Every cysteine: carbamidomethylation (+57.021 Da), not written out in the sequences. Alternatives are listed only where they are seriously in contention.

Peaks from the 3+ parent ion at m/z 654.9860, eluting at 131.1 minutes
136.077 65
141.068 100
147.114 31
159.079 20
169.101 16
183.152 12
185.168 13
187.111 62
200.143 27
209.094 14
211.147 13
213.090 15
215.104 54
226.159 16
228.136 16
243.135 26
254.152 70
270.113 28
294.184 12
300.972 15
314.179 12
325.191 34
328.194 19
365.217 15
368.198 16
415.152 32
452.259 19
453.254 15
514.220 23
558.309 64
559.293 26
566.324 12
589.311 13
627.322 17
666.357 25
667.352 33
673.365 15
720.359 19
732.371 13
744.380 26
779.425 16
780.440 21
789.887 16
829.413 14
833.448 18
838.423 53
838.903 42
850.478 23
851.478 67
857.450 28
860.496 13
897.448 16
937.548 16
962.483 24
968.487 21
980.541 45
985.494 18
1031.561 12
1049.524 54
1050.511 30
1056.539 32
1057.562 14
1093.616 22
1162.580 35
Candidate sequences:
1. GTEPDSDVLSEIMHSFAK	0.99
Error: +16.3 ppm; Intensity explained: 32%; Cleavages seen: 13 of 17; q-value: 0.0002; From protein: Importin-5 (IPO5, O00410); Position in protein: 758-775; Measured neutral mass: 1961.936 Da; Termini: one end was not made by the enzyme; Order not fixed by the main ion series: G1-T2, S6-V8, F16-A17
Assigned peaks: 141.068 (b2-H2O+), 147.114 (y1+), 159.079 (b2+), 200.143 (y2-H2O+), 270.113 (b3-H2O+), 365.217 (y3+), 415.152 (int(PDSD)), 452.259 (y4+), 514.220 (int(PDSDV)), 589.311 (y5+), 720.359 (y6+), 732.371 (y13++), 789.887 (y14++), 829.413 (y15-H2O++), 833.448 (y7+), 838.423 (y15++), 962.483 (y8+), 1049.524 (y9+), 1162.580 (y10+)

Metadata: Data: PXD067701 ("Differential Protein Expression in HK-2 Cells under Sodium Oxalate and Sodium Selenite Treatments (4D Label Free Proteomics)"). The sample material stems from Homo sapiens. The sample was digested using trypsin. How were the spectra acquired? On Q Exactive, using HCD.